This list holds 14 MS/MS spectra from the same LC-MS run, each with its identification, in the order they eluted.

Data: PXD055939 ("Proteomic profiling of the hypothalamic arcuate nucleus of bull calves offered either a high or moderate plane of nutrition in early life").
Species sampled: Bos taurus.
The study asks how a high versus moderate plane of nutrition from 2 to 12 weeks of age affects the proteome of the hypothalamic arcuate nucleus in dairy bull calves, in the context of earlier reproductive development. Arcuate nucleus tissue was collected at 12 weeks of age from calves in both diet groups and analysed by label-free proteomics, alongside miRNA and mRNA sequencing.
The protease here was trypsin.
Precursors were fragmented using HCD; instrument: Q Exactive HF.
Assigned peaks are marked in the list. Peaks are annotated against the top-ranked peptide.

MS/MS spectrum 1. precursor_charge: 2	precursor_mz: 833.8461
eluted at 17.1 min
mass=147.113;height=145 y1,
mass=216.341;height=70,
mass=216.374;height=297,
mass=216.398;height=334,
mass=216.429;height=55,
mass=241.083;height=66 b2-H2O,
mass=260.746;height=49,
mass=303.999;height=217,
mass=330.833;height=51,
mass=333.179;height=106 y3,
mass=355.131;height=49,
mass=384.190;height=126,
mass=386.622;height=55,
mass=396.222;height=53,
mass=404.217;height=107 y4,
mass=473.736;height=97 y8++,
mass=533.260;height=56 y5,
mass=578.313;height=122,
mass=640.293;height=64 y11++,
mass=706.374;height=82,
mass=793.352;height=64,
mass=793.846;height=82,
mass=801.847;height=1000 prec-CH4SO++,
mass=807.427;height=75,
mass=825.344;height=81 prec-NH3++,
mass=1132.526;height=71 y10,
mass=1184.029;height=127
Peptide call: [Acetyl]-SEEM[Oxidation]ADQREEAGEK [99%]
Formula: C64H103N19O31S
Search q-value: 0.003

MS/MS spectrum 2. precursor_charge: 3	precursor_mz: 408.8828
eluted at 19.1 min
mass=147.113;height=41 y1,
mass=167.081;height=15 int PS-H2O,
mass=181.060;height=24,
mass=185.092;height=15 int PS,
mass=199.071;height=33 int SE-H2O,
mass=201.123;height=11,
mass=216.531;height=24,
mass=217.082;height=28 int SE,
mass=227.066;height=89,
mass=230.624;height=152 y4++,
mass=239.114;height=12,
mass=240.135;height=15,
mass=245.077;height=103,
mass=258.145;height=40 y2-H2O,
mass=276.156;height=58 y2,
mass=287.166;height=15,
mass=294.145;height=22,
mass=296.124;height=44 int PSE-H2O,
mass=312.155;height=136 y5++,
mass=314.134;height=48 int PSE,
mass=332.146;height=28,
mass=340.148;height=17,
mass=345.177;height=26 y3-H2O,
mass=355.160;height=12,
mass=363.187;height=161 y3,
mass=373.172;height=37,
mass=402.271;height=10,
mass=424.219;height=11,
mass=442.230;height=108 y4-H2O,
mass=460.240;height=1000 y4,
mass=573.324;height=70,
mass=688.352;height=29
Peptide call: LWLTSYPSEK at M+1 [90%]
Formula: C58H86N12O17

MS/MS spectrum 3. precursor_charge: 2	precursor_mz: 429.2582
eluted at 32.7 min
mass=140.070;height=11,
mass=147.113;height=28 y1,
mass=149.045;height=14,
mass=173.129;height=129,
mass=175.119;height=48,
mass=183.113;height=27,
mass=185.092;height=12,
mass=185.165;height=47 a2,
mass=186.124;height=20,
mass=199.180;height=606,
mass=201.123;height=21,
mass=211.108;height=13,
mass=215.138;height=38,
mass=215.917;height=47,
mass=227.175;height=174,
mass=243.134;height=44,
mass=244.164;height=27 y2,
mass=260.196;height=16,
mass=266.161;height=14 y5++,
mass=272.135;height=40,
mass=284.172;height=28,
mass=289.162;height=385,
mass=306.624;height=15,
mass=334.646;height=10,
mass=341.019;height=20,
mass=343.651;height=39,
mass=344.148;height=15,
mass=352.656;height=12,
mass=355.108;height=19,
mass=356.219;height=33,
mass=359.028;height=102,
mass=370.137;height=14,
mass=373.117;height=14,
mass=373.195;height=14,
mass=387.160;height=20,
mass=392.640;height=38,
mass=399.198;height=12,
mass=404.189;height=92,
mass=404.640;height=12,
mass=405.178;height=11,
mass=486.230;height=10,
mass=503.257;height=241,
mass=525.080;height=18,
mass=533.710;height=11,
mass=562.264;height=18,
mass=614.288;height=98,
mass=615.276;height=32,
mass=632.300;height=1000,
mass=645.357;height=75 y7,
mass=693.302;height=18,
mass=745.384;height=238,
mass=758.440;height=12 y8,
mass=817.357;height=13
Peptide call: VIGGSLSPK [90%]
Formula: C38H68N10O12
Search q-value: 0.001

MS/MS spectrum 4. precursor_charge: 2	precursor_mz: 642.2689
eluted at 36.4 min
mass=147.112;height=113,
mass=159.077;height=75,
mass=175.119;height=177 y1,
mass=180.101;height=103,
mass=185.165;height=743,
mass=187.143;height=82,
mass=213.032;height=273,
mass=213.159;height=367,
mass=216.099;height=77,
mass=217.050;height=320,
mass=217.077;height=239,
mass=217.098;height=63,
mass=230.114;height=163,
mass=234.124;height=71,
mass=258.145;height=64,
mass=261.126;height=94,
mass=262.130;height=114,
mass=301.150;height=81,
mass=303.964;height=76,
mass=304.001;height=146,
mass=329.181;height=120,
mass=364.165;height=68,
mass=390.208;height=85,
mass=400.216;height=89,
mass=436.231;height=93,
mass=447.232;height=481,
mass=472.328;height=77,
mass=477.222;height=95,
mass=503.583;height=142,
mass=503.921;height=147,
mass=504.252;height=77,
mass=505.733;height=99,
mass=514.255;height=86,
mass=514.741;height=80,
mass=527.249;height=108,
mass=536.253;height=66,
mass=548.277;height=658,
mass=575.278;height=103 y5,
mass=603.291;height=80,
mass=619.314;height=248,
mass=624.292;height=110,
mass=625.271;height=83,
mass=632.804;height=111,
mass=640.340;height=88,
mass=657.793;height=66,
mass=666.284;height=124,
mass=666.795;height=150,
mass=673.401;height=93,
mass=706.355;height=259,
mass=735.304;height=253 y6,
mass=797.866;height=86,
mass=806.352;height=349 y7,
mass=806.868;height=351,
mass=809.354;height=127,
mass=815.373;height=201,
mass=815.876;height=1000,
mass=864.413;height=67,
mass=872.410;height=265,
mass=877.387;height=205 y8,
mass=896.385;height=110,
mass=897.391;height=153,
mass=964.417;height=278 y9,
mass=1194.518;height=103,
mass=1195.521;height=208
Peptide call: DGFSAAC[Carbamidomethyl]GDVER [90%]
Formula: C51H78N16O21S
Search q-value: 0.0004

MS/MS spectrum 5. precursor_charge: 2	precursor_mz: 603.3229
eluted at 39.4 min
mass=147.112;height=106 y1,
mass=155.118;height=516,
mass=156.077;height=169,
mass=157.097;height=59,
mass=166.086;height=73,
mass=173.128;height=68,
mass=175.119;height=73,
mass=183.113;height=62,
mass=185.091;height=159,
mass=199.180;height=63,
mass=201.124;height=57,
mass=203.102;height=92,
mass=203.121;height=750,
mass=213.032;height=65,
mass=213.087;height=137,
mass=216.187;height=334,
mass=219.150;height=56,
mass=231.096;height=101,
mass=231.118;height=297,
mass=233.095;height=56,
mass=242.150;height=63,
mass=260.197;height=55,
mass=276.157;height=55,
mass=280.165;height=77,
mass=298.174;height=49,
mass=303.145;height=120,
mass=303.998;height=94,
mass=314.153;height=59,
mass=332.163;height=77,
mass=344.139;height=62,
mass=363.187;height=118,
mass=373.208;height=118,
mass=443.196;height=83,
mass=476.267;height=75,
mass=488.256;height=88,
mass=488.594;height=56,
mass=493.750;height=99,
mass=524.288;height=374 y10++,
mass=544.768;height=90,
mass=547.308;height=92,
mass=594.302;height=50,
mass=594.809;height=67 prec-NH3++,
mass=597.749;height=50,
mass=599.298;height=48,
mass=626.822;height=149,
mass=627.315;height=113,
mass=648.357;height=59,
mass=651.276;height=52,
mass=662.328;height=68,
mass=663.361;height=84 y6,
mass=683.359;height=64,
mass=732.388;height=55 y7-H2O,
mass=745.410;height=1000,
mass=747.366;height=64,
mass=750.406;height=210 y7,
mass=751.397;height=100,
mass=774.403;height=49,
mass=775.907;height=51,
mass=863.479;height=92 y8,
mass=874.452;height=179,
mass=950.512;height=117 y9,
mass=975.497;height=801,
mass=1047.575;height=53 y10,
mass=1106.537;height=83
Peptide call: SAPSISSISQTK [90%]
Formula: C50H88N14O20
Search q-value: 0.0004
Looks chimeric with: VMTEPTALSEK, charge 2, m/z 603.31; its peaks: y2 276.16, b3 332.16, y3 363.19, y4 476.27, y5 547.31, y6 648.36, y7 745.41, y8 874.45, y9 975.50, y10 1106.54

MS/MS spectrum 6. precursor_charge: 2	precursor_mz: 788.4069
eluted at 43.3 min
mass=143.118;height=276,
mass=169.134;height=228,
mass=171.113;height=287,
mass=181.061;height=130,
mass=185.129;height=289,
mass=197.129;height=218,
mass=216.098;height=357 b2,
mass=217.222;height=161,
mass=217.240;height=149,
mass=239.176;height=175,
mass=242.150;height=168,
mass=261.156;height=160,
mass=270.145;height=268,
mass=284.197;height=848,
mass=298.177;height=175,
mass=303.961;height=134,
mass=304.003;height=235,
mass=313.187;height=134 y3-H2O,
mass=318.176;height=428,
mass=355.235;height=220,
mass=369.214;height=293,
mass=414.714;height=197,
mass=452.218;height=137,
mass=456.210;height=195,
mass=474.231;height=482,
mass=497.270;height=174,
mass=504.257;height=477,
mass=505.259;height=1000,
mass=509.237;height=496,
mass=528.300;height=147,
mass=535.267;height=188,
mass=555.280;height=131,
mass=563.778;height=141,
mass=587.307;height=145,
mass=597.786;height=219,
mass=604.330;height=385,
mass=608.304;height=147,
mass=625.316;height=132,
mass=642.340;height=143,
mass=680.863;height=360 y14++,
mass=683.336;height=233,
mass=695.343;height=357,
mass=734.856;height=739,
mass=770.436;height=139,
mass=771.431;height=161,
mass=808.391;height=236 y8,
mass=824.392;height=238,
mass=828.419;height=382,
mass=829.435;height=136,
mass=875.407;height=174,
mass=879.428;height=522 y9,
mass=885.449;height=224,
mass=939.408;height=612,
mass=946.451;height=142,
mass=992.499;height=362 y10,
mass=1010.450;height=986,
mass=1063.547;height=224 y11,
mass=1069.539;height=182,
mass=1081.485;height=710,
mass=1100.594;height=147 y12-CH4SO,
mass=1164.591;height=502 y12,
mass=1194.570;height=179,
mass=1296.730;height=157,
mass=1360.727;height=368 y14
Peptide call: SQPVTAIATTAM[Oxidation]GSPK [90%]
Formula: C66H114N18O24S
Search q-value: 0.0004

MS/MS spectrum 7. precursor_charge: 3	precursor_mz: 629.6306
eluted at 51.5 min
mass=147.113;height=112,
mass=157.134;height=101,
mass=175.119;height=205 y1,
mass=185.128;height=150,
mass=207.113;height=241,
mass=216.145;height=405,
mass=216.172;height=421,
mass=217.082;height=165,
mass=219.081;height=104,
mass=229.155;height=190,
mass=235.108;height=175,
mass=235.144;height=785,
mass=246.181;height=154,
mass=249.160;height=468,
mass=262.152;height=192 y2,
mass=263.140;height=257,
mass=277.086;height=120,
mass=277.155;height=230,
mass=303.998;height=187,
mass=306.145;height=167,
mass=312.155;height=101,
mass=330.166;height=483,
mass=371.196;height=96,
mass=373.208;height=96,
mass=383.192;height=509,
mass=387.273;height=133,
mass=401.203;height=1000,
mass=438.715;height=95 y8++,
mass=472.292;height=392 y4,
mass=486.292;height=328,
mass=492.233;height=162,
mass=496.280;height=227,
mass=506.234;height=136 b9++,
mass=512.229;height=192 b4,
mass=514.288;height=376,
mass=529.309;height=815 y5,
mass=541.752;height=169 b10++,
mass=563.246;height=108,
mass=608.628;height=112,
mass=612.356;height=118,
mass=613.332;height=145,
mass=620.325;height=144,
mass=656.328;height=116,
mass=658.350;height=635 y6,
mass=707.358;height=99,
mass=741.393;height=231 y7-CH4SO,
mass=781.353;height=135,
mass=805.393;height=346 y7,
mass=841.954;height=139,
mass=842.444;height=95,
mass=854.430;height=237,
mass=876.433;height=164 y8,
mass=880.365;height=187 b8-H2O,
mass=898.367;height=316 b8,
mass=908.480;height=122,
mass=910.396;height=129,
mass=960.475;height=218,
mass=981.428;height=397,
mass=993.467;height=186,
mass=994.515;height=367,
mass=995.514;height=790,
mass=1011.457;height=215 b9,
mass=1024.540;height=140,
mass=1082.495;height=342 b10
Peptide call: C[Carbamidomethyl]TLHPSDSLAM[Oxidation]EGPLSR [99%]
Formula: C77H127N23O28S2
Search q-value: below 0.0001

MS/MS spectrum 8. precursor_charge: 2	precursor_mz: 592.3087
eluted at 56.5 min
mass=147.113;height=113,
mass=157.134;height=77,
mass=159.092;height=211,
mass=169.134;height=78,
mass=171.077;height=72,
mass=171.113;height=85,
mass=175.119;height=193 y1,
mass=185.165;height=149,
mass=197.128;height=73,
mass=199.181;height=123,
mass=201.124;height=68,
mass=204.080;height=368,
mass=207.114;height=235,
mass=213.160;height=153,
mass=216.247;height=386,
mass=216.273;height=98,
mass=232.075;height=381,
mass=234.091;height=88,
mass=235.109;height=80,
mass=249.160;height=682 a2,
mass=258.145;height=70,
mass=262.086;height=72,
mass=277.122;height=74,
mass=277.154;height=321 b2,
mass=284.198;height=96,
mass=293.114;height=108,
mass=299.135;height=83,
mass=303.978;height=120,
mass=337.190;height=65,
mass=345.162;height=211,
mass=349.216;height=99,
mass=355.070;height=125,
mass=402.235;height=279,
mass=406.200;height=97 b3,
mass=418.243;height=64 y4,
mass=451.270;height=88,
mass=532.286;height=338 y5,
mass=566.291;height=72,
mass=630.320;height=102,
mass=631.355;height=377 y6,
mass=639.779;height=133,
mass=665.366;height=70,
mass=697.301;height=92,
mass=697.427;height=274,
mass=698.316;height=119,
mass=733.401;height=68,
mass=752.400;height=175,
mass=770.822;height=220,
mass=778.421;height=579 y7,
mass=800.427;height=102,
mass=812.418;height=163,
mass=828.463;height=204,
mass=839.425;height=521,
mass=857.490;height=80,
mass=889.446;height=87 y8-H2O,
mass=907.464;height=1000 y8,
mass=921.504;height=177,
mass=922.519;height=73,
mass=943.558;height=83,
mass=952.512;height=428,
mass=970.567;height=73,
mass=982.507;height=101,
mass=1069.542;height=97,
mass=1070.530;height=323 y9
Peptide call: IYEFVNSGVR [99%]
Formula: C54H82N14O16
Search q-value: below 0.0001

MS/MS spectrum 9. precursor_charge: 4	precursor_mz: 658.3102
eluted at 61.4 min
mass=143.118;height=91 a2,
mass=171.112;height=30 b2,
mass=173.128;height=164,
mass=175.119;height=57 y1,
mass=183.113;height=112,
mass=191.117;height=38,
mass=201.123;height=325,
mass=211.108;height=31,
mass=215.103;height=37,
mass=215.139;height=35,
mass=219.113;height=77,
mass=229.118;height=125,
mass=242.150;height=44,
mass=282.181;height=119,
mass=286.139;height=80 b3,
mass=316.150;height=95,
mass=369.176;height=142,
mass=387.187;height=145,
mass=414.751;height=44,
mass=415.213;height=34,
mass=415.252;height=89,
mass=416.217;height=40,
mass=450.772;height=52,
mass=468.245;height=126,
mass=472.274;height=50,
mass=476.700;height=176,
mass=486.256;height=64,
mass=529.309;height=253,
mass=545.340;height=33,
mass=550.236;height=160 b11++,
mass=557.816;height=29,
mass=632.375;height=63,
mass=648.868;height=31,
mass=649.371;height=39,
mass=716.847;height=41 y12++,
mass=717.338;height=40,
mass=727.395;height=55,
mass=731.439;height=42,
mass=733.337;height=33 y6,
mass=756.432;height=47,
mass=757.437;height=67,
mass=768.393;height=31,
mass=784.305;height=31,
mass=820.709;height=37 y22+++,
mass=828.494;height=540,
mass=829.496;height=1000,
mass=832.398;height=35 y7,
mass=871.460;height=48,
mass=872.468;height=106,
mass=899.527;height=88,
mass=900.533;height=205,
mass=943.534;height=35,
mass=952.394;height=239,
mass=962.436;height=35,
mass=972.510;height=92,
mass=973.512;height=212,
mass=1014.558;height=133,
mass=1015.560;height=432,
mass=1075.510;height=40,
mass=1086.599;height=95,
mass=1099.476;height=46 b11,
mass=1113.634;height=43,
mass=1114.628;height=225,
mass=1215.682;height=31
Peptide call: GIDSEGHAANFVETEQIVHYNGSR [90%]
Formula: C112H168N34O40
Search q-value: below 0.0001
Looks chimeric with: VTVDAPVSSVALR, charge 2, m/z 657.37; its peaks: b2 201.12, b5 486.26, y5 545.34, y6 632.38, y7 731.44, y8 828.49, y9 899.53, y10 1014.56

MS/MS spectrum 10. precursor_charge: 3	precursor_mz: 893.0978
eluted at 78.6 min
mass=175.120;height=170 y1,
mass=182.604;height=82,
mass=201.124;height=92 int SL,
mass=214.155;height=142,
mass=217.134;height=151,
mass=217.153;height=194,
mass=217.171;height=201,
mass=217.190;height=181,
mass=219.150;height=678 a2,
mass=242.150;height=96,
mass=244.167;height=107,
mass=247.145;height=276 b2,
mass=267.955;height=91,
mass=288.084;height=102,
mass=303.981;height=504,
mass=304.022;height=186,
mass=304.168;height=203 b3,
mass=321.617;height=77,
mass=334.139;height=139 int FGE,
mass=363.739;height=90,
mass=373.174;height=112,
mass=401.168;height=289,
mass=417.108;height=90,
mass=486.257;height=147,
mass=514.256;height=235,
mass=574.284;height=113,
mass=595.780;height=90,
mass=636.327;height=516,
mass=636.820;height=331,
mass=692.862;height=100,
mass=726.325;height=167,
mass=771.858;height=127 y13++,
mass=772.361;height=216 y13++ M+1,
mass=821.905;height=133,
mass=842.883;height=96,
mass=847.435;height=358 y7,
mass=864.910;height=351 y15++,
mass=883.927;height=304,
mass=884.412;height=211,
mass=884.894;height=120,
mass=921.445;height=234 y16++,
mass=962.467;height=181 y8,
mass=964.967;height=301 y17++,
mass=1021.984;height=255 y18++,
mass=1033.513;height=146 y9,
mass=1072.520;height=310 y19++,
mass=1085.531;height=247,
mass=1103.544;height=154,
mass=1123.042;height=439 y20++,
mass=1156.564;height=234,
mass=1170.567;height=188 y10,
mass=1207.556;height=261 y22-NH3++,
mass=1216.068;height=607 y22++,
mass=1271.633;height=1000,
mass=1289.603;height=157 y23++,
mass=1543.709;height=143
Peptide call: VFGETTNSLSVAWDHADGPVQQYR [99%]
Formula: C118H173N33O39
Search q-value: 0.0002

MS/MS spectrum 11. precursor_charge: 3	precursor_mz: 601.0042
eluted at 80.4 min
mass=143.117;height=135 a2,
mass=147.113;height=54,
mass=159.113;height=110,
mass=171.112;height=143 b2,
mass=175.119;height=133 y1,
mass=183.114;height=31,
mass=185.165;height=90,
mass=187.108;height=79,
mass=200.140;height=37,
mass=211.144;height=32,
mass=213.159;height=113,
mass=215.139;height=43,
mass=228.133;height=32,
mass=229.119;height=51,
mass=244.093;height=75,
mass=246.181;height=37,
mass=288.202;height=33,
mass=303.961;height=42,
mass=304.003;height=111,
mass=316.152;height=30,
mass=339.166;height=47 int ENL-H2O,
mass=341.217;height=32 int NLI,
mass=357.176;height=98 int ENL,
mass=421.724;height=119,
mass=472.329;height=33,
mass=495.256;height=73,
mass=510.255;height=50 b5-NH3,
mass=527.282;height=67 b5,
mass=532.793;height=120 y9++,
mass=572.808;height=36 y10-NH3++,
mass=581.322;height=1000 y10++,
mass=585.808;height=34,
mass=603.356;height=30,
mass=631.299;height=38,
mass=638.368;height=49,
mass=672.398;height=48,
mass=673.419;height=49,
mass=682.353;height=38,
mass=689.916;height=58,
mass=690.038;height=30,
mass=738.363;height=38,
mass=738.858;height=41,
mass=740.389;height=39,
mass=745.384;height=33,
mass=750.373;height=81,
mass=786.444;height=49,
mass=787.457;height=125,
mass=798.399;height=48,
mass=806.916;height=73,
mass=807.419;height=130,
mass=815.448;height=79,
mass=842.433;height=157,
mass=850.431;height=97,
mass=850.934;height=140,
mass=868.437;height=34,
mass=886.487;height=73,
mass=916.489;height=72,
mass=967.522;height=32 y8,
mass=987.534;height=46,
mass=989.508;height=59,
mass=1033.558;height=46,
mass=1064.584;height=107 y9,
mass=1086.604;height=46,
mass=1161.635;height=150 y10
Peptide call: AVENLIPPVQHSLLDR [90%]
Formula: C80H133N23O24
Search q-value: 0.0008

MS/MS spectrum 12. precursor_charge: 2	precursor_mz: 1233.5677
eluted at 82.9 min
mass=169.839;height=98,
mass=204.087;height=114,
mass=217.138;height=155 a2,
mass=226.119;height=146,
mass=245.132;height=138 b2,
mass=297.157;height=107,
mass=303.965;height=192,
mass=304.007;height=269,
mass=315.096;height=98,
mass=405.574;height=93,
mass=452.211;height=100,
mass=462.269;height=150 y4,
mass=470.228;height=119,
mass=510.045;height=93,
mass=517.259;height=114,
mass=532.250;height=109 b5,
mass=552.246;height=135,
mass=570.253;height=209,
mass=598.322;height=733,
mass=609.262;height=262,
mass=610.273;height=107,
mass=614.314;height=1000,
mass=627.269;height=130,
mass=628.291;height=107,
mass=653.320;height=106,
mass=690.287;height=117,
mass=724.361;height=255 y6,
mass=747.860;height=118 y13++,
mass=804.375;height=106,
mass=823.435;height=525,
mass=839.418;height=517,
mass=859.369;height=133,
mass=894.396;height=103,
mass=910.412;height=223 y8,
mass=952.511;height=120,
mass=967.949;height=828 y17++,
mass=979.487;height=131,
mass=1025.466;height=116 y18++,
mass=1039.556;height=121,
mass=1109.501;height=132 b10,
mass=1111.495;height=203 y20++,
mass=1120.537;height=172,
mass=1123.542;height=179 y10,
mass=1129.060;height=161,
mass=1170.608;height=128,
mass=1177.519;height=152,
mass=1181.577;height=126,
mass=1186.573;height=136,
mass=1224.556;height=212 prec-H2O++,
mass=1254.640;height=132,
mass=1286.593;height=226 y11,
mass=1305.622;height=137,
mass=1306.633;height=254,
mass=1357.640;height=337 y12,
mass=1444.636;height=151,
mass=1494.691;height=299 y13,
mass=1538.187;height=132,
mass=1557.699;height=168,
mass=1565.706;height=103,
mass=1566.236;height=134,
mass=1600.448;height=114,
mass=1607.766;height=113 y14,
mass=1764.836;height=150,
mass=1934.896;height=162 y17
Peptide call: MIATDPDDIHAYNVADFDSLSR [99%]
Formula: C106H160N28O38S
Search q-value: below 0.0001

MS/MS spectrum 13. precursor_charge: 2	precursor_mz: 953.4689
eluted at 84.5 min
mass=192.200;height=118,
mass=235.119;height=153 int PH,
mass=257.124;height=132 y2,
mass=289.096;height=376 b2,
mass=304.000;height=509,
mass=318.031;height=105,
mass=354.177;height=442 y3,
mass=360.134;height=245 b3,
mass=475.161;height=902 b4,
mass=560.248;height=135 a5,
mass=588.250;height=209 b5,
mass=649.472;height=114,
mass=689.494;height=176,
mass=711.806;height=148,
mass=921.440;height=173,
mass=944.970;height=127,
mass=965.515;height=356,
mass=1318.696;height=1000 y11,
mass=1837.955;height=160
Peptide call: C[Carbamidomethyl]QADIPAQQWQLLPHT [90%]
Formula: C84H128N24O25S
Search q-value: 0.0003

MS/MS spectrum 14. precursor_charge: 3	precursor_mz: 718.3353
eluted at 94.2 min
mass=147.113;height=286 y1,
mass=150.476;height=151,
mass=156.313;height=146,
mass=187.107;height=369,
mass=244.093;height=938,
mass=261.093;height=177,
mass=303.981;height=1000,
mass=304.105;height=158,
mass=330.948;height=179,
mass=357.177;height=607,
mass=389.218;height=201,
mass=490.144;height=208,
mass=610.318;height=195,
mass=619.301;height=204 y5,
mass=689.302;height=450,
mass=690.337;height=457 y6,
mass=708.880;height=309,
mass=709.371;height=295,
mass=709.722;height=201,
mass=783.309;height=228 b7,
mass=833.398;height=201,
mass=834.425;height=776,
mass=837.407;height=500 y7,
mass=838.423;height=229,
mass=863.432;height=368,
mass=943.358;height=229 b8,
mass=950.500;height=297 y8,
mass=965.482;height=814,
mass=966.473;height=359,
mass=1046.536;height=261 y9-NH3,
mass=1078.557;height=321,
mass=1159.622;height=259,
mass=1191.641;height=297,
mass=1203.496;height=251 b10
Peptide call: DPEDPTQC[Carbamidomethyl]FLLFANQTEK [90%]
Formula: C94H141N23O33S
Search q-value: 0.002